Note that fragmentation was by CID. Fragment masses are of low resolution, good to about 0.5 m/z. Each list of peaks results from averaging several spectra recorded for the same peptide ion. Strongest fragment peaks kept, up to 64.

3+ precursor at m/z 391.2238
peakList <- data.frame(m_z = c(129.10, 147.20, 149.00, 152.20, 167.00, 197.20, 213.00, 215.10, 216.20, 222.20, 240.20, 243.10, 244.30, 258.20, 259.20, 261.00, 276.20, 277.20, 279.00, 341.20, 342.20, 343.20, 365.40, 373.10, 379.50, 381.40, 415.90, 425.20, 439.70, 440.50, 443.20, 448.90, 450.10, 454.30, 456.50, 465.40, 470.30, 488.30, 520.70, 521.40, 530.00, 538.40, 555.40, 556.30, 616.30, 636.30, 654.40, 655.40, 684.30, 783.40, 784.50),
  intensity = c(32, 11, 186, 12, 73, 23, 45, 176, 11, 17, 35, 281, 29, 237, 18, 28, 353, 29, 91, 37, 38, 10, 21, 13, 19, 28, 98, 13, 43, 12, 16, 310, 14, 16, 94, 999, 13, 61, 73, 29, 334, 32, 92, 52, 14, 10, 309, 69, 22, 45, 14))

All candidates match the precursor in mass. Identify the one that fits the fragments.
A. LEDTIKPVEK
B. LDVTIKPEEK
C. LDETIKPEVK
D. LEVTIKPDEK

It is D, LEVTIKPDEK. Totals of matched b and y ions: 6 for A, 4 for B, 2 for C and 14 for D.

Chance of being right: 99%
Fragment ions: 465.40 [y8^2], 276.20 [y2], 530.00 [y9^2], 448.90 [b8^2], 243.10 [b2], 258.20 [y2-H2O], 215.10 [a2], 415.90 [y7^2], 456.50 [y8-H2O^2], 279.00 [b5^2], 488.30 [y4], 342.20 [b3], 538.40 [b5-H2O], 129.10 [y1-H2O], 684.30 [b6], 365.40 [y6^2], 616.30 [y5]